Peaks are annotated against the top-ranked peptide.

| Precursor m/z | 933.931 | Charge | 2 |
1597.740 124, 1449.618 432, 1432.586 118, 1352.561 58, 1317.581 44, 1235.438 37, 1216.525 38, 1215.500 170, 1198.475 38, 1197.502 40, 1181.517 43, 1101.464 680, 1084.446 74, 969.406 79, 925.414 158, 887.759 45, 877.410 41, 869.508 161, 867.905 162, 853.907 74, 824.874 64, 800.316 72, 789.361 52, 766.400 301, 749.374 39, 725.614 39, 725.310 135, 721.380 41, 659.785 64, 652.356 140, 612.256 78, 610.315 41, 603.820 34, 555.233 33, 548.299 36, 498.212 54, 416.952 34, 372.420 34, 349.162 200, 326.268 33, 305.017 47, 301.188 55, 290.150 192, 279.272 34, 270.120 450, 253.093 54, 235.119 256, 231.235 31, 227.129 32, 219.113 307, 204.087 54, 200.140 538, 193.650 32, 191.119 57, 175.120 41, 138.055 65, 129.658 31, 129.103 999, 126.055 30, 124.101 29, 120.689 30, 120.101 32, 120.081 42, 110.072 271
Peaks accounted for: 270.120 is y2 +HN, 498.212 is y4 +PM, 555.233 is y5 +G, 612.256 is y6 +G, 800.316 is y8 +GM, 1101.464 is y11 +PGF, 1215.500 is y12 +N, 1352.561 is y13 +H, 1449.618 is y14 +P, 725.310 is y14^2+, 789.361 is y15^2+ +K, 824.874 is y16^2+ +A, 219.113 is b2 +FA, 290.150 is b3 +A, 652.356 is b6 +KPH, 766.400 is b7 +N, 1597.740 is b16, 867.905 is b17^2+ +H, 253.093 is y2-17, 1198.475 is y12-17, 1432.586 is y14-17, 749.374 is b7-17, 191.119 is a2, 925.414 is p-17^2+, 200.140 is int(AK), 235.119 is int(PH), 349.162 is int(PHN), 110.072 is Imm-H, 120.081 is Imm-F
Possible identities:
* FAAKPHNPGFGMGGPMHN (firm)
Mods: none
Explained intensity: 67%
Cleavages seen: 12 of 17
Observed mass: 1865.847 Da

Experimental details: Source species: Homo sapiens. Sample conditions: material: bladder tissue; method: LC-MS/MS, Q Exactive HF. The data were collected using HCD fragmentation.